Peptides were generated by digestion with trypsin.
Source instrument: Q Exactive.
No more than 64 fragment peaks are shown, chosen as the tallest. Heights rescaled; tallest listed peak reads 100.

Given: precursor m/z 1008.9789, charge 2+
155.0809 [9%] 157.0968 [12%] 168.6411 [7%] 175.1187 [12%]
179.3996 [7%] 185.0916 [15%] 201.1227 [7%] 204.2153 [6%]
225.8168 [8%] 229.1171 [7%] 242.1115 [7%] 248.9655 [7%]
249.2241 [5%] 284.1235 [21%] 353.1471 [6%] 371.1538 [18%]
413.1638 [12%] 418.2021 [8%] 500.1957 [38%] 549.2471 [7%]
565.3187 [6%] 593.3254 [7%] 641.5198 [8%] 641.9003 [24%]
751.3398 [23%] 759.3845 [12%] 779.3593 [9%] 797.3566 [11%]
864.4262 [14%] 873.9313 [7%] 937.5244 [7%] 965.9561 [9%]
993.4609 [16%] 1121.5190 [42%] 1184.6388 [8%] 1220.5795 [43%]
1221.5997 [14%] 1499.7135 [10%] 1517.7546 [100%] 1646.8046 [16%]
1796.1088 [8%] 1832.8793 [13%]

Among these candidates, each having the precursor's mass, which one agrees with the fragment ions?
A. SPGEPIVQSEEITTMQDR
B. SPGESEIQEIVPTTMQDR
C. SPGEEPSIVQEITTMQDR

Best fit: C

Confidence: 99%
Peak identities:
155.0809: PG internal
157.0968: a(2)
175.1187: y(1)
185.0916: b(2)
201.1227: SI internal
242.1115: b(3)
284.1235: PGE internal
353.1471: b(4)-H2O
371.1538: b(4)
413.1638: PGEE internal
418.2021: y(3)
500.1957: b(5)
549.2471: y(4)
751.3398: y(6)
759.3845: y(13)^2
779.3593: b(8)-H2O
797.3566: b(8)
864.4262: y(7)
993.4609: y(8)
1121.5190: y(9)
1220.5795: y(10)
1517.7546: y(13)
1646.8046: y(14)
1832.8793: y(16)